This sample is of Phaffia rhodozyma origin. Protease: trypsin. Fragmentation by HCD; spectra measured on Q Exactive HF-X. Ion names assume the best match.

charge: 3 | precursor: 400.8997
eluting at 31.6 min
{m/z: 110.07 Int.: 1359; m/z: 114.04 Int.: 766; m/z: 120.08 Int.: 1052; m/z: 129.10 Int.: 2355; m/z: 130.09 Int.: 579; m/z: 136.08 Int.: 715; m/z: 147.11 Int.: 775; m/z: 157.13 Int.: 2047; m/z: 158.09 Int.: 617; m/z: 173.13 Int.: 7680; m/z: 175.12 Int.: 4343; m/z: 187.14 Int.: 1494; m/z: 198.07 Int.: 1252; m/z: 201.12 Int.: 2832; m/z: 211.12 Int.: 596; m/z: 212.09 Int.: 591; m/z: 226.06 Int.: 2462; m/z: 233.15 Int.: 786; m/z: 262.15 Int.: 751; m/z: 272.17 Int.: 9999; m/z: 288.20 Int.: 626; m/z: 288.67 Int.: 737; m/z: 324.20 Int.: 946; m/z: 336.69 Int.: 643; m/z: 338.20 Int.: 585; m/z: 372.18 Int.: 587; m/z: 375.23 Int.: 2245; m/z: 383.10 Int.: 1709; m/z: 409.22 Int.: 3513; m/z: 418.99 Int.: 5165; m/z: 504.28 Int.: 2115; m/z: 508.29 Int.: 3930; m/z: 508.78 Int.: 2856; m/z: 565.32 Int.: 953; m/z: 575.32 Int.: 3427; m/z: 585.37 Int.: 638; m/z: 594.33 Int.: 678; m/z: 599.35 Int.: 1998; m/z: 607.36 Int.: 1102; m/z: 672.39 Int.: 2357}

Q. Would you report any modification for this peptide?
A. Negative.

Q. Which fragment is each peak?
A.
110.07 → immonium H
120.08 → immonium F
158.09 → y1-17
175.12 → y1
262.15 → y2
288.67 → b6-18^2+
338.20 → b7-18^2+
409.22 → y3
508.29 → y4
594.33 → b6
607.36 → y5

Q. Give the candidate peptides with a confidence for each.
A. HKGVATVVFSR
Confidence: confident, 99%

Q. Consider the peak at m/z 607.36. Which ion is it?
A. mz=607.36; ion=y5; description=the last 5 residues (VVFSR), charge 1+

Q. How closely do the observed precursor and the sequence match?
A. Taking 400.8998 as the calculated m/z, the error equals -0.2 ppm.

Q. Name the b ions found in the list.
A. b6.